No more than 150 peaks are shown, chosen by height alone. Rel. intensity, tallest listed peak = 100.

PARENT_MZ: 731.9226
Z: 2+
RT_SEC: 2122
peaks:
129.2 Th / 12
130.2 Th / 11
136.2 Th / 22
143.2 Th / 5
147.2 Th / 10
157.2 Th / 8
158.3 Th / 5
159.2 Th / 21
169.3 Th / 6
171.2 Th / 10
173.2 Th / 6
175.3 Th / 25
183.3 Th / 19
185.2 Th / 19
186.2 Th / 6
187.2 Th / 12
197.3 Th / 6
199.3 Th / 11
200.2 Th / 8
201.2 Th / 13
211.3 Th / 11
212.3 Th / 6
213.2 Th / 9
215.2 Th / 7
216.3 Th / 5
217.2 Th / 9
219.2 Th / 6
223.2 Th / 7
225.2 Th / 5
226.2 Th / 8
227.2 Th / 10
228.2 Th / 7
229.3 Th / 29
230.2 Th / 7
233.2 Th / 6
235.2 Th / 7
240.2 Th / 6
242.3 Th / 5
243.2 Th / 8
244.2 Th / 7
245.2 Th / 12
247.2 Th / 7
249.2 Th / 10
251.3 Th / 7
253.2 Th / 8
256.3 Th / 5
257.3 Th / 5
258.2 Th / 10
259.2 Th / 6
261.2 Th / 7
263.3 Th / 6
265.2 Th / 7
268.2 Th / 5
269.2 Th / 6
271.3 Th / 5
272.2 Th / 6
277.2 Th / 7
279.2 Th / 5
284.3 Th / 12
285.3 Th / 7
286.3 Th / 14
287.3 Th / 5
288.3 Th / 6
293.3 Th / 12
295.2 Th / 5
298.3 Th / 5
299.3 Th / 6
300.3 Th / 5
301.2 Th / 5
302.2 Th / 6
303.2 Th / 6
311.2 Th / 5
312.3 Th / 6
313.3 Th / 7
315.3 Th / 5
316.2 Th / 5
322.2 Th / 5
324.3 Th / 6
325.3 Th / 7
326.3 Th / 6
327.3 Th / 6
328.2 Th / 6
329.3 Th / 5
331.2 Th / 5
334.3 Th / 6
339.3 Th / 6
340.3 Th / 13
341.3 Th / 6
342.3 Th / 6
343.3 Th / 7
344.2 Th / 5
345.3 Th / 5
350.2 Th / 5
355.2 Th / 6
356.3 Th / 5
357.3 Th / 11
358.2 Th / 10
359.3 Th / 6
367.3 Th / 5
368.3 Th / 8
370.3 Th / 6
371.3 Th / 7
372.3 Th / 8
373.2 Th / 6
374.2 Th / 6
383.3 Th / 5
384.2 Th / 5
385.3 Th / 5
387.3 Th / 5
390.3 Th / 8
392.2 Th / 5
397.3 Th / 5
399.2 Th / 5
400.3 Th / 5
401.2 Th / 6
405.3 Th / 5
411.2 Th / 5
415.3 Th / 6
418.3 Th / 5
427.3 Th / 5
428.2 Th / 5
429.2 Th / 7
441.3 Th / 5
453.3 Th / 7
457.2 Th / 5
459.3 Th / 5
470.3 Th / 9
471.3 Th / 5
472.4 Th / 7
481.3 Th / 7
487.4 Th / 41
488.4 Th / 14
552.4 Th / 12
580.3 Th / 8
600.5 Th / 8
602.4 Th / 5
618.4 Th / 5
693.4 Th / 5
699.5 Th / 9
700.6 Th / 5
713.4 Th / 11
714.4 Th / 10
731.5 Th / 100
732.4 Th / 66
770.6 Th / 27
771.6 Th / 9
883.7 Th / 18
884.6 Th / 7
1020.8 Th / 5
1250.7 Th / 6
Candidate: VIDDHLAVQAIIR (confidence 0.99)
Modified residues: none; Calculated mass: 1461.8304 Da; Backbone bonds with an ion: 10 of 12; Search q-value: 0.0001; Protein match: 2-oxoglutarate dehydrogenase, mitochondrial (LOC408286, A0A7M7MPY4); Precursor neutral mass: 1461.831 Da
Fragment matches: 175.3 -> y1, 288.3 -> y2, 401.2 -> y3, 472.4 -> y4, 600.5 -> y5, 699.5 -> y6, 770.6 -> y7, 883.7 -> y8, 1020.8 -> y9, 1250.7 -> y11, 213.2 -> b2, 580.3 -> b5, 693.4 -> b6, 185.2 -> a2, 415.3 -> a4, 700.6 -> y6 M+1, 771.6 -> y7 M+1, 884.6 -> y8 M+1

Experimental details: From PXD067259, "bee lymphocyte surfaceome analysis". The sample is from Apis mellifera. Sample details: material: hemocytes; extract: cell-surface tryptic shaving peptides. Digestion was done with trypsin. Acquisition: HCD on Orbitrap Exploris 240. The fragment scans are low resolution (about ±0.5 m/z).